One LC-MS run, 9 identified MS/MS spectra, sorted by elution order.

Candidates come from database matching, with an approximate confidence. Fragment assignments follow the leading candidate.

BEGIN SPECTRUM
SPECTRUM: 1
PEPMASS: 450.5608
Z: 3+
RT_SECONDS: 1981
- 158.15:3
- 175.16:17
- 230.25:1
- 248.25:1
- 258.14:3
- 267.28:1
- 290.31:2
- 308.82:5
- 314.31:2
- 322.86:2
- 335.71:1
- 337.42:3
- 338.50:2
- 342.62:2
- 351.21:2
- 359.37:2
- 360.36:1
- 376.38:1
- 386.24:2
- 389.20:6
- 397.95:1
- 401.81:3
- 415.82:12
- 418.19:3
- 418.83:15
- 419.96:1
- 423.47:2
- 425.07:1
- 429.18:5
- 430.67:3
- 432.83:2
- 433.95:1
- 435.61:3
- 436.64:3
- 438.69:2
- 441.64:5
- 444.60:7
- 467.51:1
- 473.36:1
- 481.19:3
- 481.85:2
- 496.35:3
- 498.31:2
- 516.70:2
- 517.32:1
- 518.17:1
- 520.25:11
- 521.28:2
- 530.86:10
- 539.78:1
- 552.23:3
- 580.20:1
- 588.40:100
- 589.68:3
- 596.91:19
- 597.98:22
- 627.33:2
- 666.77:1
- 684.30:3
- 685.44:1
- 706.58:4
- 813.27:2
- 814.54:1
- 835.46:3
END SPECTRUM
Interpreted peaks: 175.16 -> y1 +R, 290.31 -> y2 +D, 389.20 -> y3 +V, 520.25 -> y4 +M, 835.46 -> y7 +EGE, 418.19 -> y7(2+), 496.35 -> y8(2+) +R, 322.86 -> b3(2+) +(tmt)-ERE, 415.82 -> b5(2+) +GE, 481.19 -> b6(2+) +M, 530.86 -> b7(2+) +V, 588.40 -> b8(2+) +D, 158.15 -> y1-NH3, 627.33 -> b3-NH3, 521.28 -> y4 isotope
Interpretation: (tmt)-EREGEMVDR
Estimated confidence: confident, 99%
Other possibilities: none
Protein: Cullin 1 (PAPYR_2292, A0ABQ8UQZ9)

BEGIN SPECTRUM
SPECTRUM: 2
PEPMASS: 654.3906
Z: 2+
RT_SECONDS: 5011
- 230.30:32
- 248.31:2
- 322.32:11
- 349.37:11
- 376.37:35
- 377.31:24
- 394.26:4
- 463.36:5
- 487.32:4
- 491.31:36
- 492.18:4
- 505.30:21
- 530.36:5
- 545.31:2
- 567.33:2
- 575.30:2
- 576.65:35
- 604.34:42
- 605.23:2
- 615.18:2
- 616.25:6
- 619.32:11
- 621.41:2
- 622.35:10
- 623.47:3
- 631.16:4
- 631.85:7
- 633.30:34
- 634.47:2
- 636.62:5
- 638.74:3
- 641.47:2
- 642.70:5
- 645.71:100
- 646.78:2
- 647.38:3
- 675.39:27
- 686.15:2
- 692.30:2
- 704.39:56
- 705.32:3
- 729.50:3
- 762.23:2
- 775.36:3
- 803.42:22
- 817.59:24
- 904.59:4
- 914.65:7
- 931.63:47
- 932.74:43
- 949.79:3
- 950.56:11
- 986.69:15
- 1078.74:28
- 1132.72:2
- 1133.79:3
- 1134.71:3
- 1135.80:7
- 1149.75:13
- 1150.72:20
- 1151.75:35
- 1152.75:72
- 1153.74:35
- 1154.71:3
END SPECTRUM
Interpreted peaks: 376.37 -> y1 +K(tmt), 505.30 -> y2 +E, 633.30 -> y3 +Q, 704.39 -> y4 +A, 817.59 -> y5 +L, 931.63 -> y6 +N, 491.31 -> b2 +(tmt)-FN, 604.34 -> b3 +L, 675.39 -> b4 +A, 803.42 -> b5 +Q, 487.32 -> y2-H2O, 349.37 -> a1, 463.36 -> a2, 647.38 -> a4, 904.59 -> a6, 645.71 -> parent-H2O(2+), 492.18 -> b2 isotope, 605.23 -> b3 isotope, 634.47 -> y3 isotope, 705.32 -> y4 isotope
Interpretation: (tmt)-FNLAQEK(tmt)
Estimated confidence: confident, 99%
Other possibilities: none
Protein: COP9 signalosome complex subunit 6 (PAPYR_9904, A0ABQ8U741)

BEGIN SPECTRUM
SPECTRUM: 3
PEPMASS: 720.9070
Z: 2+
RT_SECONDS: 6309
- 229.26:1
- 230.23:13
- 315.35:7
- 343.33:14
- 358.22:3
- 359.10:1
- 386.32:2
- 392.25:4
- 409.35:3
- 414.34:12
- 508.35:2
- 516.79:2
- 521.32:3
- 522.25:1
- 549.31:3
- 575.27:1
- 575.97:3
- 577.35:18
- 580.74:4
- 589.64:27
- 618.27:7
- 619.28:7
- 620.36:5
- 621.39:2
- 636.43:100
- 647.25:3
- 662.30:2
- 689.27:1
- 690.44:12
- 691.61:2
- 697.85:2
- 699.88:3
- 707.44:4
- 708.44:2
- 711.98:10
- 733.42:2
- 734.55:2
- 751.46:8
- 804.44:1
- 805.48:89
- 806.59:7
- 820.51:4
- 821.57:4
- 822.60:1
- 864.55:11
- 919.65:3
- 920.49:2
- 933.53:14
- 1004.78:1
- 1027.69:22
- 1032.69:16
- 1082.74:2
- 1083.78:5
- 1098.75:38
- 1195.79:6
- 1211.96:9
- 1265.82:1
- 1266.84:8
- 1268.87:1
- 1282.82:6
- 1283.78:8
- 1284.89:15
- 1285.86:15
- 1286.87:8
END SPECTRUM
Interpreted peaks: 409.35 -> y3 +YAR, 508.35 -> y4 +V, 636.43 -> y5 +Q, 751.46 -> y6 +D, 864.55 -> y7 +I, 1027.69 -> y8 +Y, 1098.75 -> y9 +A, 343.33 -> b1 +(tmt)-L, 414.34 -> b2 +A, 577.35 -> b3 +Y, 690.44 -> b4 +I, 805.48 -> b5 +D, 933.53 -> b6 +Q, 1032.69 -> b7 +V, 1195.79 -> b8 +Y, 1266.84 -> b9 +A, 392.25 -> y3-NH3, 733.42 -> y6-H2O, 315.35 -> a1, 386.32 -> a2, 549.31 -> a3, 711.98 -> parent-H2O(2+), 691.61 -> b4 isotope, 806.59 -> b5 isotope
Interpretation: (tmt)-LAYIDQVYAR
Estimated confidence: confident, 99%
Other possibilities: none
Protein: Vacuolar protein sorting-associated protein 35 (PAPYR_12477, A0ABQ8U1U7)

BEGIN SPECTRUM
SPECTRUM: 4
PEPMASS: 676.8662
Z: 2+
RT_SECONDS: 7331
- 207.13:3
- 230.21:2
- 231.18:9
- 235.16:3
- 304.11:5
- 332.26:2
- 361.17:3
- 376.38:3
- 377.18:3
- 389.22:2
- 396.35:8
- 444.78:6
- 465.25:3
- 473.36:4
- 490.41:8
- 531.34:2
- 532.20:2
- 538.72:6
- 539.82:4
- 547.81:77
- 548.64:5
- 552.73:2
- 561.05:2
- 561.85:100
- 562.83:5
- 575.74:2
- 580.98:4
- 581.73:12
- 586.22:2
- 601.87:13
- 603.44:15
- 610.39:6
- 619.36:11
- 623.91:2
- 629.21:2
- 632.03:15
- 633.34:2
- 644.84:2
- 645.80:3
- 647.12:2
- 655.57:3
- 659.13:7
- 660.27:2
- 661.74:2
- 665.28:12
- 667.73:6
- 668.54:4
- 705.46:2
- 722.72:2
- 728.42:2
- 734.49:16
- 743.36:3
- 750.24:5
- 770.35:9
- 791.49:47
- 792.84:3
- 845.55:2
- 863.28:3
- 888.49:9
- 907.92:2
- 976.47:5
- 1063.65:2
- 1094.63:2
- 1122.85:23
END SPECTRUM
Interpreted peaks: 231.18 -> y2 +PD, 465.25 -> y4 +PH, 619.36 -> y6 +GP, 750.24 -> y7 +M, 976.47 -> y9 +LL, 377.18 -> b1 +(tmt)-F, 490.41 -> b2 +L, 603.44 -> b3 +L, 734.49 -> b4 +M, 791.49 -> b5 +G, 888.49 -> b6 +P, 1122.85 -> b8 +PH, 561.85 -> b8(2+), 845.55 -> y8-H2O, 1094.63 -> a8
Interpretation: (tmt)-FLLMGPPHPD
Estimated confidence: confident, 99%
Other possibilities: none
Protein: Uncharacterized protein (PAPYR_606, A0ABQ8UU13)

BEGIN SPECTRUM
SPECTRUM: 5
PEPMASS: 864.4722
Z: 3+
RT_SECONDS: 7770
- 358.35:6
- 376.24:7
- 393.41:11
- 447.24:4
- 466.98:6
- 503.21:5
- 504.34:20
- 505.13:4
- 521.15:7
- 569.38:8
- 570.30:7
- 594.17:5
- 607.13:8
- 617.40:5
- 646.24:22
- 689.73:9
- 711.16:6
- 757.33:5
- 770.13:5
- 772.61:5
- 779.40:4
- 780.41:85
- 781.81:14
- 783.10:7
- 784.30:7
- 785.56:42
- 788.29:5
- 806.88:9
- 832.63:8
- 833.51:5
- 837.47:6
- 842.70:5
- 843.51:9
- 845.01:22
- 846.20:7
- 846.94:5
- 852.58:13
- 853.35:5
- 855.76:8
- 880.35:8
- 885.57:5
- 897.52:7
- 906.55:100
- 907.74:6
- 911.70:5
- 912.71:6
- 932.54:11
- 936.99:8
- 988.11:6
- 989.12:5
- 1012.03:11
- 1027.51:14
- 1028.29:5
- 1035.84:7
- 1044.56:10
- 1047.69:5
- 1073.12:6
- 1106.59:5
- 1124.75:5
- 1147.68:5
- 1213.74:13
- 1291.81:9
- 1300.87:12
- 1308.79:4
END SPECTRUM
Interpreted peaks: 376.24 -> y1 +K(tmt), 504.34 -> y3 +GA, 617.40 -> y4 +L, 785.56 -> y6 +PA, 393.41 -> y6(2+), 932.54 -> y7 +F, 466.98 -> y7(2+), 1047.69 -> y8 +D, 1291.81 -> y10 +PF, 646.24 -> y10(2+), 689.73 -> y11(2+) +S, 906.55 -> y16(2+), 1012.03 -> y18(2+) +PN, 569.38 -> b3 +(tmt)-QPN, 780.41 -> b5 +PN, 1213.74 -> b10, 1300.87 -> b11 +S, 988.11 -> b17(2+), 1044.56 -> b18(2+) +L, 1073.12 -> b19(2+) +G, 1124.75 -> b9-H2O
Interpretation: (tmt)-QPNPNPPPAASPFDFPALGAK(tmt)
Estimated confidence: confident, 99%
Other possibilities: none
Protein: G-patch domain-containing protein (PAPYR_344, A0ABQ8UZT8)

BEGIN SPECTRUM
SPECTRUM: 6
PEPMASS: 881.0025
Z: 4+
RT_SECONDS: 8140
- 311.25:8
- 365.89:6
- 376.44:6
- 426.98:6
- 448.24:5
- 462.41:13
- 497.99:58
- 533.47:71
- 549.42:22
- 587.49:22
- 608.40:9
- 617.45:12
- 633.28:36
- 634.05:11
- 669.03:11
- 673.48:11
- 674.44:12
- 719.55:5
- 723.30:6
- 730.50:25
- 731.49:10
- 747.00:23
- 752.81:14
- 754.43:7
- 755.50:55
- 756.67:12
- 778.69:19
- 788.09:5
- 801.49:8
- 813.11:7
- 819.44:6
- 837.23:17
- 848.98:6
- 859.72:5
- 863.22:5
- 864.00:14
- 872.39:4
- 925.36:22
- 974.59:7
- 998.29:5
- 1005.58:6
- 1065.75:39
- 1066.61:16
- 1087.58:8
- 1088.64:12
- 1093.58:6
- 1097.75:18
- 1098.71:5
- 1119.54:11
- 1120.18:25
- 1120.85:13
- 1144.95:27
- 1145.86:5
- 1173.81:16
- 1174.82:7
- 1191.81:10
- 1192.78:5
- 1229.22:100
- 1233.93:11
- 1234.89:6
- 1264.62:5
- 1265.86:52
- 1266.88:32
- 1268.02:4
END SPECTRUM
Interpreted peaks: 376.44 -> y1 +K(tmt), 633.28 -> y4 +SGL, 730.50 -> y5 +P, 365.89 -> y5(2+), 801.49 -> y6 +A, 1097.75 -> y9 +PQA, 549.42 -> y9(2+), 1265.86 -> y11 +PA, 669.03 -> y12(2+) +A, 719.55 -> y13(2+) +T, 925.36 -> y18(2+), 974.59 -> y19(2+) +V, 1144.95 -> y23(2+), 448.24 -> b2 +(tmt)-AF, 755.50 -> b5 +PPI, 497.99 -> b8(2+) +PAA, 1065.75 -> b9 +A, 533.47 -> b9(2+), 1233.93 -> b11 +PA, 837.23 -> b16(2+), 998.29 -> b20-H2O(2+), 731.49 -> y5 isotope, 756.67 -> b5 isotope, 1066.61 -> b9 isotope, 1098.71 -> y9 isotope, 1234.89 -> b11 isotope, 1266.88 -> y11 isotope
Interpretation: (tmt)-AFPPIPAAAPAPATAVPATAATAPAPQAAPSGLK(tmt)
Estimated confidence: fairly confident, 90%
Other possibilities: none
Protein: Apoptosis inhibitory 5 (PAPYR_4400, A0ABQ8UMG6)

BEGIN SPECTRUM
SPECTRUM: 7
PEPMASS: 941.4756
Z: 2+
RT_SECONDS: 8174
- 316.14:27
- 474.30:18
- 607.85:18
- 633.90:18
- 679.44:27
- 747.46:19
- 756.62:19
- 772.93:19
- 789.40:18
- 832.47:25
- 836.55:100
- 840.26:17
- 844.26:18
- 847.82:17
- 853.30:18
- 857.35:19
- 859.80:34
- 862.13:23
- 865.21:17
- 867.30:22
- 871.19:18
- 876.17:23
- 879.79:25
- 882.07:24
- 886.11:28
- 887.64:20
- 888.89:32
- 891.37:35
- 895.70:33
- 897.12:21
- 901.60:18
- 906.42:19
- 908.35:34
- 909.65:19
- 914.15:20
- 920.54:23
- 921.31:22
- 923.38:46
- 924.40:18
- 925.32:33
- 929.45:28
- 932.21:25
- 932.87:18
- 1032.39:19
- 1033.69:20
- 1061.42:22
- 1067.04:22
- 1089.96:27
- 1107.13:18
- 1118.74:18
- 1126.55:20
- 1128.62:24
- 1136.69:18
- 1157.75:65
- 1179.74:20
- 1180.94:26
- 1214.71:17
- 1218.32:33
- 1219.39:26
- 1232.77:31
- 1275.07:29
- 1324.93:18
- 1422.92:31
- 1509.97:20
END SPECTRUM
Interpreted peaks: 316.14 -> y3 +PAE, 1232.77 -> y12, 747.46 -> b5, 1422.92 -> b11, 1509.97 -> b12 +S, 1214.71 -> y12-H2O, 832.47 -> y8-H2O or a6, 932.87 -> parent-H2O(2+)
Interpretation: (tmt)-ATFTPLTAQDFSGPAE
Estimated confidence: fairly confident, 90%
Other possibilities: none
Protein: Uncharacterized protein (PAPYR_6508, A0ABQ8UHC5)

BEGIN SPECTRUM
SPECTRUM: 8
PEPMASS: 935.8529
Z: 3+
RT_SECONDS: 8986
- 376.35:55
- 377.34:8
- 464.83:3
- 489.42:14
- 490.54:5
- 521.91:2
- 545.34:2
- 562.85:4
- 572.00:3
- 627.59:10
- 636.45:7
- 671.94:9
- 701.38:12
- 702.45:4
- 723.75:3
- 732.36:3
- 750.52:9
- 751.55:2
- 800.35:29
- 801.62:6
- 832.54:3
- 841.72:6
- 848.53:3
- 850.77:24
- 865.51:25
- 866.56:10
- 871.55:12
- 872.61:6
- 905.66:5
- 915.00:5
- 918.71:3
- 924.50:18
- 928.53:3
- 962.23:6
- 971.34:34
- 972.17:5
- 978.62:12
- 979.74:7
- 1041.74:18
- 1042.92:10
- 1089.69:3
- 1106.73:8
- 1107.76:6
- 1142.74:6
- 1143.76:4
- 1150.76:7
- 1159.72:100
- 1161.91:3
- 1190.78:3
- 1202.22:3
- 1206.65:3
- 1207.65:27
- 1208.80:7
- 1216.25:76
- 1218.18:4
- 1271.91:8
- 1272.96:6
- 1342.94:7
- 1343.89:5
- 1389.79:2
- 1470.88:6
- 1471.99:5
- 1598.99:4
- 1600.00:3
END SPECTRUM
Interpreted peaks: 376.35 -> y1 +K(tmt), 489.42 -> y2 +I, 636.45 -> y3 +F, 750.52 -> y4 +N, 865.51 -> y5 +D, 978.62 -> y6 +I, 1106.73 -> y7 +Q, 1207.65 -> y8 +T, 832.54 -> y12(2+), 545.34 -> b3 +(tmt)-SDL, 701.38 -> b5 +GV, 871.55 -> b7 +VA, 928.53 -> b8 +G, 1041.74 -> b9 +L, 1142.74 -> b10 +T, 671.94 -> b12(2+) +EA, 1470.88 -> b13 +Q, 1598.99 -> b14 +Q, 850.77 -> b15(2+) +T, 971.34 -> b17(2+) +QI, 848.53 -> y5-NH3, 1089.69 -> y7-NH3, 1190.78 -> y8-NH3, 627.59 -> b11-H2O(2+), 905.66 -> b16-H2O(2+), 962.23 -> b17-H2O(2+), 1206.65 -> b21-H2O(2+), 800.35 -> b14(2+) or b6, 377.34 -> y1 isotope, 490.54 -> y2 isotope, 702.45 -> b5 isotope, 751.55 -> y4 isotope, 866.56 -> y5 isotope, 872.61 -> b7 isotope, 979.74 -> y6 isotope, 1042.92 -> b9 isotope, 1107.76 -> y7 isotope, 1143.76 -> b10 isotope, 1208.80 -> y8 isotope, 1471.99 -> b13 isotope, 1600.00 -> b14 isotope
Interpretation: (tmt)-SDLGVVAGLTEAQQTQIDNFIK(tmt)
Estimated confidence: confident, 99%
Other possibilities: none
Protein: PARP-type domain-containing protein (PAPYR_1744, A0ABQ8USX8)

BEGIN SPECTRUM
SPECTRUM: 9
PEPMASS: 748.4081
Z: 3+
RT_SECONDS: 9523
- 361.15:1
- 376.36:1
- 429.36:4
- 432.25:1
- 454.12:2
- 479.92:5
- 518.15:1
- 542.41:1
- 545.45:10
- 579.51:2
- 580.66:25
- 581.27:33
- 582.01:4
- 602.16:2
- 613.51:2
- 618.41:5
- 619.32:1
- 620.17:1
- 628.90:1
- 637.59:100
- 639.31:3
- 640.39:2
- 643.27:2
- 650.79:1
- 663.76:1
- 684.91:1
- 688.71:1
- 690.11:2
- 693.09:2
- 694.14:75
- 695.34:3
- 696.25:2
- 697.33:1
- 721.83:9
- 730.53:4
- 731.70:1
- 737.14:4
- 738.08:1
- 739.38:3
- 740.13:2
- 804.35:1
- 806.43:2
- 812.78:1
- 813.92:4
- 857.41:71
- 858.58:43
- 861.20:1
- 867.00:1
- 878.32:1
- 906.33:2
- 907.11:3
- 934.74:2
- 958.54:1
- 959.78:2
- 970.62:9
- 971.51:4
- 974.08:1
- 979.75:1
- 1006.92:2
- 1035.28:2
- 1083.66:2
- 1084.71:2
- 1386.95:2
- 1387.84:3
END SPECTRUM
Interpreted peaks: 618.41 -> y5, 857.41 -> y8 +PAA, 970.62 -> y9 +L, 429.36 -> b2 +(tmt)-QA, 730.53 -> b5 +LST, 479.92 -> b7(2+) +VE, 545.45 -> b8(2+) +M, 581.27 -> b9(2+) +A, 637.59 -> b10(2+) +L, 1386.95 -> b11 +L, 694.14 -> b11(2+), 1035.28 -> b18(2+), 619.32 -> y5 isotope, 731.70 -> b5 isotope, 858.58 -> y8 isotope, 971.51 -> y9 isotope
Interpretation: (tmt)-QALSTVEMALLPAAWAEGR
Estimated confidence: confident, 99%
Other possibilities: none
Protein: F-box domain-containing protein (PAPYR_6112, A0ABQ8UFX7)

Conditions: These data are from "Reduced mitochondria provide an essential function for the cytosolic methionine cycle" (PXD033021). Derived from Paratrimastix pyriformis. Recorded for this sample: material: cells; tmt channels: differential centrifugation subcellular fractions (LOPIT). The protease used was trypsin. The mass spectrometer used was Orbitrap Fusion, with CID as the fragmentation method. Fragment masses are of low resolution, good to about 0.5 m/z.